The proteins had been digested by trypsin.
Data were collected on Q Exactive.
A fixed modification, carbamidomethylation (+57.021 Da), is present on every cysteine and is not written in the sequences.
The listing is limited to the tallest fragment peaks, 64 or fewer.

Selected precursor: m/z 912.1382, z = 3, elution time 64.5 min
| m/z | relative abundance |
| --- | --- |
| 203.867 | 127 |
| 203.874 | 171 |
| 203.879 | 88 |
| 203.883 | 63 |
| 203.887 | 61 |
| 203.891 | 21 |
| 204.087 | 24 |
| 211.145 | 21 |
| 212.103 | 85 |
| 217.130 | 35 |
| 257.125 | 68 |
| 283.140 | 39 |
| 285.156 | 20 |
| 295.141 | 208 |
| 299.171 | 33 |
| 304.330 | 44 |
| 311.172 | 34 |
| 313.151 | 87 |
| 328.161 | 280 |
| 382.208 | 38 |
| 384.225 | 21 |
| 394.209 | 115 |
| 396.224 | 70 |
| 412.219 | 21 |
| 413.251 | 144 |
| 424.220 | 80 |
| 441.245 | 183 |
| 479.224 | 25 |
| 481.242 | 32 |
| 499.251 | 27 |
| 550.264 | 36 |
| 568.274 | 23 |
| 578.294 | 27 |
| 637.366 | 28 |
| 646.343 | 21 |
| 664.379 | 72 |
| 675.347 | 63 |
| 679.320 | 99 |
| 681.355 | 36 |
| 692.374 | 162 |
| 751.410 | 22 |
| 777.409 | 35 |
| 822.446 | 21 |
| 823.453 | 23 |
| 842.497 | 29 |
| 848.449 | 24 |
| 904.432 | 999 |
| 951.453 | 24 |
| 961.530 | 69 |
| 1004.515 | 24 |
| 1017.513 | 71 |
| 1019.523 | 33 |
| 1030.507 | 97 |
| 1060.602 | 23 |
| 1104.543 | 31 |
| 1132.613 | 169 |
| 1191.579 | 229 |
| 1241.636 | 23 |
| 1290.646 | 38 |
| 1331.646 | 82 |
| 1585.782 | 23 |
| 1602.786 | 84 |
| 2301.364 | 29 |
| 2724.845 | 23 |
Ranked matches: {"AAGQIPVNAGGPVPGGTVSSLPQGSQMTR": "very likely, 90%"}
Modifications: none; Elemental formula: C115H192N36O39S; Bonds covered: 12 of 28; Cleavage: one end was not made by the enzyme; Order not shown by the fragments: A1-Q4, P6-V7, G10-V13, P14-T17, P22-Q23, G24-R29
Fragment ions: 211.15 is internal-IP, 212.10 is internal-GGP, 257.13 is internal-AGQ, 283.14 is internal-PQG, 285.16 is internal-VNA, 299.17 is internal-GQI, 311.17 is internal-PVN, 313.15 is internal-PGGT, 328.16 is b4, 382.21 is internal-PVNA, 396.22 is internal-GQIP, 412.22 is internal-PGGTV, 413.25 is a5, 424.22 is b5-NH3, 441.25 is b5, 499.25 is internal-PGGTVS, 637.37 is b7, 679.32 is y6, 751.41 is b8, 822.45 is b9, 904.43 is y8, 1017.51 is y9, 1104.54 is y10, 1132.61 is b13, 1191.58 is y11, 1290.65 is y12, 1602.79 is y16